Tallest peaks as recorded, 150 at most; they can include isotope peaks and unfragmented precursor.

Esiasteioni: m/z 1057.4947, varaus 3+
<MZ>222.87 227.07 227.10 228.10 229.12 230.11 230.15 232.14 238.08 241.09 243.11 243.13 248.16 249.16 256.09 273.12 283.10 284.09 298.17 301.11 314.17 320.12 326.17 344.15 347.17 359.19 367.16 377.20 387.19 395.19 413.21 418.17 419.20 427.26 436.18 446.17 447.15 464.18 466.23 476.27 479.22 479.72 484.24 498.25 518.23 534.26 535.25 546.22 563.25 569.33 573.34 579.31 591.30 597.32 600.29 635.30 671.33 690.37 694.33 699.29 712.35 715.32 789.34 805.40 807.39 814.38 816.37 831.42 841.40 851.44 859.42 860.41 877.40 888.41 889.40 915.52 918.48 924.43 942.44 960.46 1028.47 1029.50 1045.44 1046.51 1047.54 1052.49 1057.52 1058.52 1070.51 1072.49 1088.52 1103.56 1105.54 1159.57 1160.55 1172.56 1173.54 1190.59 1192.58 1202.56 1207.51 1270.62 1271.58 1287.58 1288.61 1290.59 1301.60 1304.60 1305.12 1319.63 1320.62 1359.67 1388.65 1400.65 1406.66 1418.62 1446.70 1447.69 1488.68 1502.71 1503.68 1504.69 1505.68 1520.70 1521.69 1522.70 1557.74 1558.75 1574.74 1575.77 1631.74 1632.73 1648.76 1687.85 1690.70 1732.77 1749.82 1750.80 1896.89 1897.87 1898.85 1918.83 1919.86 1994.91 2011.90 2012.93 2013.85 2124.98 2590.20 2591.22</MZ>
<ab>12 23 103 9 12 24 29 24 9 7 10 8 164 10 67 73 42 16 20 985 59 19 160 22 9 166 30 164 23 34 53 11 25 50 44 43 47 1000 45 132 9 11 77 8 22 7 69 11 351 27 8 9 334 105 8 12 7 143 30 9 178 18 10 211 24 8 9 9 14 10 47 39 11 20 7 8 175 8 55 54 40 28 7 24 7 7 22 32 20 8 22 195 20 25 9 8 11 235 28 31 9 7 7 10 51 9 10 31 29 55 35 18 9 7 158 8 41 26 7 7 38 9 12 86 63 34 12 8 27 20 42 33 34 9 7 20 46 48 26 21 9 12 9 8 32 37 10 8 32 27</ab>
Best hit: (+57.02)-DQYVPEVSALDFTQNSESGQLDVDVETK
Probability correct: 70%
Competing matches: none close
Interpreted peaks: 464.18 -> b3+, 301.11 -> b2+, 563.25 -> b4+, 591.30 -> y5+, 1190.59 -> y11+, 805.40 -> y7+, 1103.56 -> y10+, 918.48 -> y8+, 359.19 -> y3-H2O+, 248.16 -> y2+, 377.20 -> y3+, 326.17 -> int(VPE), 1406.66 -> y13+, 690.37 -> y6+, 476.27 -> y4+, 597.32 -> int(PEVSAL), 227.10 -> int(PE), 1520.70 -> y14+, 484.24 -> int(PEVSA), 273.12 -> a2+, 535.25 -> a4+, 314.17 -> int(VDV), 1319.63 -> y12+, 413.21 -> int(PEVS), 447.15 -> b3-NH3+, 1749.82 -> y16+, 436.18 -> a3+, 446.17 -> b3-H2O+, 283.10 -> b2-H2O+, 1631.74 -> y15-NH3+, 1028.47 -> b9-H2O+, 860.41 -> a7+, 1503.68 -> y14-NH3+, 1648.76 -> y15+, 1632.73 -> y15-NH3+ 13C, 2011.90 -> y18+, 2590.20 -> y24-H2O+, 230.15 -> y2-H2O+, 1029.50 -> y9-NH3+, 1896.89 -> y17+, 1159.57 -> b10+, 230.11 -> int(TQ), 387.19 -> int(EVSA), 888.41 -> b7+, 1732.77 -> y16-NH3+, 284.09 -> b2-NH3+, 1505.68 -> b13-NH3+, 229.12 -> int(EV), 546.22 -> b4-NH3+, 249.16 -> y2+ 13C, 243.11 -> int(QN), 789.34 -> b6+, 1504.69 -> y14-NH3+ 13C, 816.37 -> y15-NH3++, 228.10 -> int(PE) 13C, 1388.65 -> y13-H2O+, 2124.98 -> y19+

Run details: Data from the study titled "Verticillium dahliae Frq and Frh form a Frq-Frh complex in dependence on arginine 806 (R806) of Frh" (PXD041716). Species of origin: Verticillium dahliae JR2. Experimental condition: strain: JR2; material: mycelium; medium: simulated xylem medium; time: 2 days; extract: GFP pull-down eluate. The digest was prepared with trypsin. The measurements were made on Q Exactive HF. Processing: isotope clusters collapsed and converted to charge 1; other peaks left as measured.